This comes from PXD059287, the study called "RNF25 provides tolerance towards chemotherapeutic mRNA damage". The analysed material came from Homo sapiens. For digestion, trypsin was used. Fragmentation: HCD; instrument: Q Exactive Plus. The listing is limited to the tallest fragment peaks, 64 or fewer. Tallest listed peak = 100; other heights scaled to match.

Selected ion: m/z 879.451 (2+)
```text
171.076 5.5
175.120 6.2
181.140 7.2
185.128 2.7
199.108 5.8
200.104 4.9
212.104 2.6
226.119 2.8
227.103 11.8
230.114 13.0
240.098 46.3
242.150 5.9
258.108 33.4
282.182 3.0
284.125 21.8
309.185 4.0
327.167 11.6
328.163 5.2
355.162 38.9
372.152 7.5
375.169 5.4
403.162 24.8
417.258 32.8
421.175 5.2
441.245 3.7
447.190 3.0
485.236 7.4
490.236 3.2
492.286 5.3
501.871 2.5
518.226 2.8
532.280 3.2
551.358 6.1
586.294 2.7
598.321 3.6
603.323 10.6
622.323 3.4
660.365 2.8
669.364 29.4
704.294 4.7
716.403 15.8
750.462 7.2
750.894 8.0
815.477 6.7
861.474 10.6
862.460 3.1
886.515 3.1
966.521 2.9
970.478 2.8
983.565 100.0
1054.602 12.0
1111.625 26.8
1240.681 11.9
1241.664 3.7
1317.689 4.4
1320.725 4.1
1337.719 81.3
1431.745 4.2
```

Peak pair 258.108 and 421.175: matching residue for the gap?
For a gap of 163.067, the match is tyrosine (Y), with residue mass 163.063.

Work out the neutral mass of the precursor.
1756.887 Da, i.e. (m/z − 1.00728) × 2.

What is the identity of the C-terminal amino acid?
R, arginine.

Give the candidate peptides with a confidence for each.
[+42.0106]-AGSYPEGAPAVLADK[+114.0429]R
Assignment confidence: 0.99

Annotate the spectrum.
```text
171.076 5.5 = b2
175.120 6.2 = y1
181.140 7.2 = ?
185.128 2.7 = LA internal
199.108 5.8 = PE-CO internal
200.104 4.9 = ?
212.104 2.6 = ?
226.119 2.8 = GAP internal
227.103 11.8 = PE internal
230.114 13.0 = a3
240.098 46.3 = b3-H2O
242.150 5.9 = ?
258.108 33.4 = b3
282.182 3.0 = ?
284.125 21.8 = PEG internal
309.185 4.0 = ?
327.167 11.6 = ?
328.163 5.2 = ?
355.162 38.9 = PEGA internal
372.152 7.5 = ?
375.169 5.4 = ?
403.162 24.8 = b4-H2O
417.258 32.8 = y2
421.175 5.2 = b4
441.245 3.7 = ?
447.190 3.0 = YPEG internal
485.236 7.4 = ?
490.236 3.2 = ?
492.286 5.3 = y8 2+
501.871 2.5 = ?
518.226 2.8 = b5
532.280 3.2 = y3
551.358 6.1 = ?
586.294 2.7 = y4-NH3
598.321 3.6 = ?
603.323 10.6 = y4
622.323 3.4 = ?
660.365 2.8 = y12-H2O 2+
669.364 29.4 = y12 2+
704.294 4.7 = b7
716.403 15.8 = y5
750.462 7.2 = ?
750.894 8.0 = y13 2+
815.477 6.7 = y6
861.474 10.6 = ?
862.460 3.1 = ?
886.515 3.1 = y7
966.521 2.9 = ?
970.478 2.8 = ?
983.565 100.0 = y8
1054.602 12.0 = y9
1111.625 26.8 = y10
1240.681 11.9 = y11
1241.664 3.7 = ?
1317.689 4.4 = ?
1320.725 4.1 = ?
1337.719 81.3 = y12
1431.745 4.2 = ?
```

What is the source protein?
tRNA N(3)-cytidine methyltransferase METTL2A (METTL2A, Q96IZ6), residues 2 to 17.